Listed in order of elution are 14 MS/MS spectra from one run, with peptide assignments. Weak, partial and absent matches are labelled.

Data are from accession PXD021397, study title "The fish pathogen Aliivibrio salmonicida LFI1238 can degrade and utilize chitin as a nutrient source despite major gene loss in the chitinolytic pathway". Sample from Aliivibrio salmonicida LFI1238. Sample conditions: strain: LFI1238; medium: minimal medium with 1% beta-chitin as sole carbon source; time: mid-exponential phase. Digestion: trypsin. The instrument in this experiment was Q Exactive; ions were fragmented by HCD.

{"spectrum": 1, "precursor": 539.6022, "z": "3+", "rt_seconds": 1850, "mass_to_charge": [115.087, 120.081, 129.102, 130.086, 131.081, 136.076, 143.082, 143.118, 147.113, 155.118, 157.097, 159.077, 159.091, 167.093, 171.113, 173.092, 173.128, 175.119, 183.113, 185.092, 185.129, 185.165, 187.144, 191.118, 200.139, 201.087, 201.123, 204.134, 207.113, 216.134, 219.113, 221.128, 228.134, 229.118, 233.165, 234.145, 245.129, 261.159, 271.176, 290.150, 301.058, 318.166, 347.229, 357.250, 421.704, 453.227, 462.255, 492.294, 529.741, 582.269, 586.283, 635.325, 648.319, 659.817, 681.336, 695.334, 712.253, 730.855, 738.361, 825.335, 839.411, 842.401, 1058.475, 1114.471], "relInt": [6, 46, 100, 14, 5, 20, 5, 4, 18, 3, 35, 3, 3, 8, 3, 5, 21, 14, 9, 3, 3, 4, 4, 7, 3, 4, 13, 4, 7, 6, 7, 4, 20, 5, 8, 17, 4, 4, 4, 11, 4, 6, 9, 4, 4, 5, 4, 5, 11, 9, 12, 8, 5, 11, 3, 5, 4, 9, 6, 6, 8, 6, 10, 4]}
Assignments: none made
Proposed peptides: no confident match

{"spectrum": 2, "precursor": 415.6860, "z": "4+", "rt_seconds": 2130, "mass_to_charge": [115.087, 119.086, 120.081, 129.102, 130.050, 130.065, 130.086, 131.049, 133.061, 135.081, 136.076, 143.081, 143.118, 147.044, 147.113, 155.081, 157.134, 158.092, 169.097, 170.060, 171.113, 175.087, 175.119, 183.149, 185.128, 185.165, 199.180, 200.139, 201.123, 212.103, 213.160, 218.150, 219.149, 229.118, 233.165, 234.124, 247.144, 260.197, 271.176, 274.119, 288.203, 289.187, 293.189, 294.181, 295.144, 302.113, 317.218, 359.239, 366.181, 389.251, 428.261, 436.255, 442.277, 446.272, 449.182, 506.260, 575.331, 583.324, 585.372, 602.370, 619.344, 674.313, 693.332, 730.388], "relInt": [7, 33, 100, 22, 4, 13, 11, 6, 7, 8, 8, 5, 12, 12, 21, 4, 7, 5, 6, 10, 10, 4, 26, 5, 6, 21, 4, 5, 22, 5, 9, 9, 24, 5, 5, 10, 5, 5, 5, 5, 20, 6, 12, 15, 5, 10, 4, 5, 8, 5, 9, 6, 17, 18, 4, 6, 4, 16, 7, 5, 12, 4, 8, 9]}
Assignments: none made
Proposed peptides: not identified

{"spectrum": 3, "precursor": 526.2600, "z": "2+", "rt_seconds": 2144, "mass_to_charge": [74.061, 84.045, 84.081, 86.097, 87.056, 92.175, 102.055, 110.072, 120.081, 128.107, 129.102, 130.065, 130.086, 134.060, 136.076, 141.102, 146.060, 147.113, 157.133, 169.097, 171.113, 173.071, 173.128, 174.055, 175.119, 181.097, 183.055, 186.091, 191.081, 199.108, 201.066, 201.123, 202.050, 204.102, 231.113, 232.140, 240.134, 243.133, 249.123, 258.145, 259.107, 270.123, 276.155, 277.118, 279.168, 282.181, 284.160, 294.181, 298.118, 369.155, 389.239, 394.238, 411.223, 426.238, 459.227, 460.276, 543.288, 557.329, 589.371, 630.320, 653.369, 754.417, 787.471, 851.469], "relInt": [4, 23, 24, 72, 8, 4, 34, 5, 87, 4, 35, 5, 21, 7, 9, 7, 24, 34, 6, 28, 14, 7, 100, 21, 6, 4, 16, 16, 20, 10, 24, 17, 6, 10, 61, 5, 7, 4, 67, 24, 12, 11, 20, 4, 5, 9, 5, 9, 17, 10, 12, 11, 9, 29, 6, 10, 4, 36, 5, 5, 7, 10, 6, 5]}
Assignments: none made
Proposed peptides: unknown

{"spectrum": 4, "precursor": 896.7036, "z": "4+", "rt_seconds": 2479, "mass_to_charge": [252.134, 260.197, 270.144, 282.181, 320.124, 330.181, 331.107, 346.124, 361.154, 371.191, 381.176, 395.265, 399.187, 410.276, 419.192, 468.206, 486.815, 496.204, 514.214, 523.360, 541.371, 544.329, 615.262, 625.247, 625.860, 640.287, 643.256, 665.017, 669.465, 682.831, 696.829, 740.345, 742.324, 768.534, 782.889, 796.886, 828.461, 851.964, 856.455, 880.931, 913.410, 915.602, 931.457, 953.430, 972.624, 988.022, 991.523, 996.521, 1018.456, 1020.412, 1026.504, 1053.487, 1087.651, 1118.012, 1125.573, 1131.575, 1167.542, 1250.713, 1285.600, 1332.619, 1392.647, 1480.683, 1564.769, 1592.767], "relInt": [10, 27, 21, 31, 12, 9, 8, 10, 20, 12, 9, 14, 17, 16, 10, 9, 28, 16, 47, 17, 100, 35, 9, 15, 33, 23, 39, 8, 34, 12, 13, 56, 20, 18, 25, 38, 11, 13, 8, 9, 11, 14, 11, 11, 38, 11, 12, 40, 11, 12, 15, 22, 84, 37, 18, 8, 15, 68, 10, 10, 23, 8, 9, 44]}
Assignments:
| m/z | ion |
|---|---|
| 252.134 | internal-PAT-H2O |
| 260.197 | y(2) |
| 270.144 | internal-PAT |
| 282.181 | internal-IPA |
| 346.124 | internal-TED |
| 361.154 | b(3) |
| 395.265 | internal-PAIL |
| 399.187 | internal-PATE |
| 410.276 | internal-KPAI |
| 486.815 | y(9)^2 |
| 514.214 | internal-PATED |
| 541.371 | y(5) |
| 643.256 | internal-PATEDE |
| 669.465 | y(6) |
| 740.345 | b(13)^2 |
| 768.534 | y(7) |
| 796.886 | b(14)^2 |
| 880.931 | b(16)^2 |
| 913.410 | b(8) |
| 915.602 | y(8) |
| 931.457 | b(17)^2 |
| 972.624 | y(9) |
| 1026.504 | b(9) |
| 1053.487 | b(19)^2 |
| 1118.012 | b(20)^2 |
| 1125.573 | b(10) |
| 1167.542 | b(21)^2 |
| 1285.600 | b(11) |
| 1564.769 | a(14) |
| 1592.767 | b(14) |
Proposed peptides:
1) SIC(+57.02)TSINHIVC(+57.02)HGIPATEDEVYNGFVKPAILK via the M+1 peak	0.90
Theoretical neutral mass: 3581.8011 Da | Cleavages seen: 18 of 31

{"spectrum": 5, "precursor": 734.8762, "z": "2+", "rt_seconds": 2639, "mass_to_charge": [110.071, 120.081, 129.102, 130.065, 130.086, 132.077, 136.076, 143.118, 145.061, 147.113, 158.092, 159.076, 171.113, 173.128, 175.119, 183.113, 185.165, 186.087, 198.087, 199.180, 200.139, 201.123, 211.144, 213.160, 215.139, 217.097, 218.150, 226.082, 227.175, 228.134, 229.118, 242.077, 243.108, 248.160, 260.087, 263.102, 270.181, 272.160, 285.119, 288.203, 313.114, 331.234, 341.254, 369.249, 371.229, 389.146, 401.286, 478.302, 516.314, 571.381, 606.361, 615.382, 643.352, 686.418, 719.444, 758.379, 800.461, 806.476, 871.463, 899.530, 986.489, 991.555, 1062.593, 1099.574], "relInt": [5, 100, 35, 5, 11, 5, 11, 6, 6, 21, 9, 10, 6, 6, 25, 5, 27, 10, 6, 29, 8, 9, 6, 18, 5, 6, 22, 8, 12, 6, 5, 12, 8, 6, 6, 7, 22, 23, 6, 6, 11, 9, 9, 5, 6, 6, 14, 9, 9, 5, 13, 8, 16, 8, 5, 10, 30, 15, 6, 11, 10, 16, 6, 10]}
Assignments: none made
Proposed peptides: unassigned
Part of the spectrum fits: LVGVLDIDSPNIGR, 2+, precursor 734.41. Ions: y(1) 175.119, b(2) 213.160, b(3) 270.181, b(4) 369.249, y(6) 643.352, y(7) 758.379, y(8) 871.463, y(9) 986.489, y(10) 1099.574

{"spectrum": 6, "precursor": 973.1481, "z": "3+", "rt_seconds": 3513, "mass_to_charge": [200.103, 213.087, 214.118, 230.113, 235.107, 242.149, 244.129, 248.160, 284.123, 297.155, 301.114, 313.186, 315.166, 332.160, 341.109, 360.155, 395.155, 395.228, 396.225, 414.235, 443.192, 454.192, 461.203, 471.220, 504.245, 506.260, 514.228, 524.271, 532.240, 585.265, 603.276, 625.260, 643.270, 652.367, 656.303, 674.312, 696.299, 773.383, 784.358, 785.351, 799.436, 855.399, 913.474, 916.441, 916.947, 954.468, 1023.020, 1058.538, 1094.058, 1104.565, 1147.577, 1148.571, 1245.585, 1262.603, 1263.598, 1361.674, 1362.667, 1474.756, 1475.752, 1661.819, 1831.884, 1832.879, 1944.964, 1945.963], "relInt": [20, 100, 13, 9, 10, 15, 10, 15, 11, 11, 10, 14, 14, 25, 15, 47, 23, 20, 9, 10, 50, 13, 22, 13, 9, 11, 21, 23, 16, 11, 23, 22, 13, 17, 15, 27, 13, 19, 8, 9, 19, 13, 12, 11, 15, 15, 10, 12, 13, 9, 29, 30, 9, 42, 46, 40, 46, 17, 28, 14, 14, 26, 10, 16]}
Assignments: none made
Proposed peptides: not identified
Part of the spectrum fits: QAPDFTAAAVLGNGEIVDSFNFKEFTK, 3+, precursor 972.82. Ions: b(2) 200.103, y(2) 248.160, b(3) 297.155, y(3) 395.228, y(4) 524.271, y(5) 652.367, y(6) 799.436, y(7) 913.474, y(9) 1147.577, y(10) 1262.603, y(11) 1361.674, y(12) 1474.756, y(16) 1831.884, y(17) 1944.964

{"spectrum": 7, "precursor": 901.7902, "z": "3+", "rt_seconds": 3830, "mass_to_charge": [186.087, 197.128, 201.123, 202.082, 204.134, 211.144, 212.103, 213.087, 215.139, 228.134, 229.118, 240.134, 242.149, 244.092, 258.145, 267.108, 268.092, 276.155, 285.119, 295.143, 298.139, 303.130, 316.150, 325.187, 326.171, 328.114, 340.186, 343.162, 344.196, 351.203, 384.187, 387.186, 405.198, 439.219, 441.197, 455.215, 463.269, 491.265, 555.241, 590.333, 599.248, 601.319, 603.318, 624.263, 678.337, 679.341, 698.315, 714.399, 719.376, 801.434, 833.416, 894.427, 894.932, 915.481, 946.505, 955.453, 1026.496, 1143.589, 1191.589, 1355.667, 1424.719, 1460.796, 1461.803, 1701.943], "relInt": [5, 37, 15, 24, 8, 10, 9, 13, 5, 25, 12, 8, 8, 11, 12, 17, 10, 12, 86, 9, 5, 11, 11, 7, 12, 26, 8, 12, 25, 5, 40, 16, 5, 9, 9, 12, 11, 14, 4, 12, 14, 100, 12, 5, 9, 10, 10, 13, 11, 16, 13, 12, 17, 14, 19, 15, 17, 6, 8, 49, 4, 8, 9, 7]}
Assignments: none made
Proposed peptides: unassigned
Part of the spectrum fits: NSTVPVFFVENLPDDLNSLPVEEK, 3+, precursor 901.46. Ions: b(2) 202.082, y(2) 276.155, b(3) 303.130, y(3) 405.198, y(5) 601.319, y(6) 714.399, y(7) 801.434, y(8) 915.481, y(10) 1143.589, y(12) 1355.667

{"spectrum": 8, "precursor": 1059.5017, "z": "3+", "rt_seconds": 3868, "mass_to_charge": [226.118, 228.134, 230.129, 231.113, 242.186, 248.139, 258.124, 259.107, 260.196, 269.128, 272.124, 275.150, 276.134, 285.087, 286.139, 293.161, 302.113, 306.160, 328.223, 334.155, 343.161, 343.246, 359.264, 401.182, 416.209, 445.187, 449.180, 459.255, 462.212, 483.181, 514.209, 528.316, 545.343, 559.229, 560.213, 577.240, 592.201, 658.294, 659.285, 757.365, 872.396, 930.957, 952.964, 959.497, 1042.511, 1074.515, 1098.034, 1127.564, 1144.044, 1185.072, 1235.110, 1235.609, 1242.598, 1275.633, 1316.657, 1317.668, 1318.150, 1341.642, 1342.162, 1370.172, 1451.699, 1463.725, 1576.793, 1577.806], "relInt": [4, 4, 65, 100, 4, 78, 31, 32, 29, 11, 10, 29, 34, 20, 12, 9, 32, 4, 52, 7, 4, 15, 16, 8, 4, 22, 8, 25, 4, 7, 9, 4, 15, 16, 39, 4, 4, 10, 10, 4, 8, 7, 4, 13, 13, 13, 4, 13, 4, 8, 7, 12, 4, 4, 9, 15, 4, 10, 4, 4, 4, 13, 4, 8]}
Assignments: none made
Proposed peptides: no reliable match

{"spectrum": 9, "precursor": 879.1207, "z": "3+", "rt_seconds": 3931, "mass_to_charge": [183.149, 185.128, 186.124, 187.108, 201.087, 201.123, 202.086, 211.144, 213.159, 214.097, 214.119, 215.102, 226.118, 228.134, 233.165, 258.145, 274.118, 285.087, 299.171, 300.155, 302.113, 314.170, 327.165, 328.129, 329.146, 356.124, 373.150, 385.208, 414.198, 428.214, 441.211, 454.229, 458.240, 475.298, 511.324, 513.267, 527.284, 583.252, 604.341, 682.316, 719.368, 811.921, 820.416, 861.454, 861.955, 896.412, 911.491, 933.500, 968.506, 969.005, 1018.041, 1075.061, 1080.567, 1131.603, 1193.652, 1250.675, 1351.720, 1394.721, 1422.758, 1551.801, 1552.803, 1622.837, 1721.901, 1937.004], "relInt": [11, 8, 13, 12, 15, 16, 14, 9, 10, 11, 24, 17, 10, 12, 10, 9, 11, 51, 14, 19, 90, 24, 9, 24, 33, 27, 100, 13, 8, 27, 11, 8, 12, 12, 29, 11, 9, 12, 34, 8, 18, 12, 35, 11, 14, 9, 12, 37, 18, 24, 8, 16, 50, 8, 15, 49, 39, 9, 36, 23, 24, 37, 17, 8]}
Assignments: none made
Proposed peptides: no peptide assigned

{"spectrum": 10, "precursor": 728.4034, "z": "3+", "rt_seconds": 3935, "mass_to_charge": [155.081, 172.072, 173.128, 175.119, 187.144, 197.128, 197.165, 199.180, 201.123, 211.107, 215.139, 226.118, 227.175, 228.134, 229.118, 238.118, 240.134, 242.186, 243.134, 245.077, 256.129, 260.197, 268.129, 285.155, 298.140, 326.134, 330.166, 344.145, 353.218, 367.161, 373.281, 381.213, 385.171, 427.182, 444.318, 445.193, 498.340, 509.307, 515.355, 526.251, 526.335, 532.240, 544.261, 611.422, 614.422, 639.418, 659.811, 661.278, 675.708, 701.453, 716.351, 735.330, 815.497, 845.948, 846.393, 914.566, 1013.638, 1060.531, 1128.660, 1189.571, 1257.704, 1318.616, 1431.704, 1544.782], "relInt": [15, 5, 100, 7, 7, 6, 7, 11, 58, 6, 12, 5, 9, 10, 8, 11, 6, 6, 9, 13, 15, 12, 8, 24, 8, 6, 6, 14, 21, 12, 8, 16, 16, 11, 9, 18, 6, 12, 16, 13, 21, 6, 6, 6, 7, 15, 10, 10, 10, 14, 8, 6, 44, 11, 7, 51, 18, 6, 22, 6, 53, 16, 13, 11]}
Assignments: none made
Proposed peptides: none found

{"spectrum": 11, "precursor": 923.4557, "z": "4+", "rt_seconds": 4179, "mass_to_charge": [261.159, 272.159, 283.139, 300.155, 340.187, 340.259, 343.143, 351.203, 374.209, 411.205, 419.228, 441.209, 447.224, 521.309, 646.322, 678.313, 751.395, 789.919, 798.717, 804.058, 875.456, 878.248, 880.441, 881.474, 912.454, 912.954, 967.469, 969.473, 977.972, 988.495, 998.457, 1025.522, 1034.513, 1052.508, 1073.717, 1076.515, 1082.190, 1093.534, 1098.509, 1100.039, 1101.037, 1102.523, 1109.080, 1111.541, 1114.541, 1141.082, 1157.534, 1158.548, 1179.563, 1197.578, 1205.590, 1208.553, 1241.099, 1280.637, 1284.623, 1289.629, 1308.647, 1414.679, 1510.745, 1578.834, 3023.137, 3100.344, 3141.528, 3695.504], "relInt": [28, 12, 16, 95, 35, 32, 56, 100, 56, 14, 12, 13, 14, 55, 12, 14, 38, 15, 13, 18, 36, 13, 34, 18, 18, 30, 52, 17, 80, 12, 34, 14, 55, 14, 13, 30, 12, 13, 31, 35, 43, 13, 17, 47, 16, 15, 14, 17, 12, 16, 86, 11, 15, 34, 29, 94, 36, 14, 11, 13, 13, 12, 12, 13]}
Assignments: none made
Proposed peptides: no confident match

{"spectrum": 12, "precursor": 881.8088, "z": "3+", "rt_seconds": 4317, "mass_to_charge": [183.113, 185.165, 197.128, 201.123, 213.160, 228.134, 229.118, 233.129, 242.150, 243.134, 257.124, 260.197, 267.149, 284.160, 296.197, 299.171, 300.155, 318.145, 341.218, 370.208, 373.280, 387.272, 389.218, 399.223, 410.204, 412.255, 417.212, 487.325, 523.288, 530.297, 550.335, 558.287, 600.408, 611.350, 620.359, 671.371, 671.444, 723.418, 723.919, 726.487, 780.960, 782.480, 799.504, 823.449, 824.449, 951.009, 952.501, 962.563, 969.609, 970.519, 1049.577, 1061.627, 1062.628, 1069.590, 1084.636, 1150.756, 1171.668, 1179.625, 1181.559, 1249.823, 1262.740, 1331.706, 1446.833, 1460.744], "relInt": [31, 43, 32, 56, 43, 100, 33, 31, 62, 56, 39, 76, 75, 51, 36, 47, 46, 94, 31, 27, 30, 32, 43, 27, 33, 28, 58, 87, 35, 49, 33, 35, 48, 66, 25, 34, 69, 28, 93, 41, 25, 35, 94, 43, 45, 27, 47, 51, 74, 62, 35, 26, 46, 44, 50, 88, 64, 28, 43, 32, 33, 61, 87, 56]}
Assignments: none made
Proposed peptides: not identified

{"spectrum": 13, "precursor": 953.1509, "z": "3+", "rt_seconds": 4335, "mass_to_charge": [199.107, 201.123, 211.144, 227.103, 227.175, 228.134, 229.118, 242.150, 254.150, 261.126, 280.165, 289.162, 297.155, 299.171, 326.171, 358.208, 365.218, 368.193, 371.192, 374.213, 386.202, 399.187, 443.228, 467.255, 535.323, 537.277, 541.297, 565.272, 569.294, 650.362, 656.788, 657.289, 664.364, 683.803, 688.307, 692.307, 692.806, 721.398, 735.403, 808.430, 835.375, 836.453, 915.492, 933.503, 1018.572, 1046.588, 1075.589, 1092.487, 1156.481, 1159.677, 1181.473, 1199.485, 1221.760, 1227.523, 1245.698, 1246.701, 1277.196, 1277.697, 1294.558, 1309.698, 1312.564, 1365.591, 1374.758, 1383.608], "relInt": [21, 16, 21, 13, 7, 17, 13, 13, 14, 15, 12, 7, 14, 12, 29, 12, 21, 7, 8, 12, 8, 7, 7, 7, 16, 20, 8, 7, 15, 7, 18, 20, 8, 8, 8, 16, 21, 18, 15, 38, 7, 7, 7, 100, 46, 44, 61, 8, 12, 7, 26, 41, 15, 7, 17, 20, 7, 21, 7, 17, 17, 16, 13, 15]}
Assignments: none made
Proposed peptides: unidentified
Part of the spectrum fits: AGSGIGFTDDDYIAVGASILPTAEGIFAK, 3+, precursor 952.82. Ions: y(3) 365.218, b(5) 386.202, b(6) 443.228, y(5) 535.323, y(6) 664.364, y(7) 735.403, y(8) 836.453, y(9) 933.503, y(10) 1046.588, y(11) 1159.677, b(12) 1199.485, y(12) 1246.701, b(13) 1312.564, y(14) 1374.758, b(14) 1383.608

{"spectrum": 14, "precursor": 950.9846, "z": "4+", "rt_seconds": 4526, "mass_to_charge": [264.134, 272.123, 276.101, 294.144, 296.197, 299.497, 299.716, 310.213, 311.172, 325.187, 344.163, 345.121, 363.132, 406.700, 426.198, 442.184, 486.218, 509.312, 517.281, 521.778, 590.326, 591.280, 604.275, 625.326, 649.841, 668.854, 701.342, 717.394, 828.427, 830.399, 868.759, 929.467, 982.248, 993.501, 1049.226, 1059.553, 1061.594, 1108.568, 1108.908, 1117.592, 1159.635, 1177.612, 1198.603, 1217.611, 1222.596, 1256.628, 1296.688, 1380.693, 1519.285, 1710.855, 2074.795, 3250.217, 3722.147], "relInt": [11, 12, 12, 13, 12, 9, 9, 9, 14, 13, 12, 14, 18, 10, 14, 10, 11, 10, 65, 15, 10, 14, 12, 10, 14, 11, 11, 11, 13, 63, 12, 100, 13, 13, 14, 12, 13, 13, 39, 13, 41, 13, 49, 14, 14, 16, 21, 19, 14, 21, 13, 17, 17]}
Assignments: none made
Proposed peptides: not identified